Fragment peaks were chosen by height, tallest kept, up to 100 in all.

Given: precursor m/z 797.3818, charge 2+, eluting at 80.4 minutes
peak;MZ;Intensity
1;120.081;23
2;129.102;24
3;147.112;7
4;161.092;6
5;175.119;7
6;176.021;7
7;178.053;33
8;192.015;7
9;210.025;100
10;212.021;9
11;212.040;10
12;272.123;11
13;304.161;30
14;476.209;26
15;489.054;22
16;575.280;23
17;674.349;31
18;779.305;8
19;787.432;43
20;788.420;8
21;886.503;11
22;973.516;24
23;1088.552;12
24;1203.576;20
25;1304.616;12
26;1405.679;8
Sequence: STTTDDSVLVVGDER
Estimated confidence: 0.99
Close rivals: none found
PTMs: none; Molecular formula: C64H108N18O29; Theoretical neutral mass: 1592.7530 Da; Mass error: -2.5 ppm; Matched intensity: 50%; Measured neutral mass: 1592.749 Da; Residues whose order the peaks leave open: S1-T2, G12-D13
Interpreted peaks:
175.119	y1
304.161	y2
476.209	y4
575.280	y5
674.349	y6
787.432	y7
886.503	y8
973.516	y9
1088.552	y10
1203.576	y11
1304.616	y12
1405.679	y13
272.123	b3-H2O
161.092	a2

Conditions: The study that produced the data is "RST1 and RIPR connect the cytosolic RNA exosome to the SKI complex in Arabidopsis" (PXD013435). The sample comes from Arabidopsis thaliana. Co-immunoprecipitation proteomics in Arabidopsis flower buds to identify partners of the cytosolic RNA exosome. GFP-tagged RST1, RIPR, RRP41, RRP45B/CER7 and RRP45A were used as baits, compared with control IPs (wild type or free GFP with anti-GFP antibodies, and anti-HA IPs). Sample conditions: strain: Col-0; material: flower buds. Protein cleavage by trypsin. Acquisition was done on Q Exactive.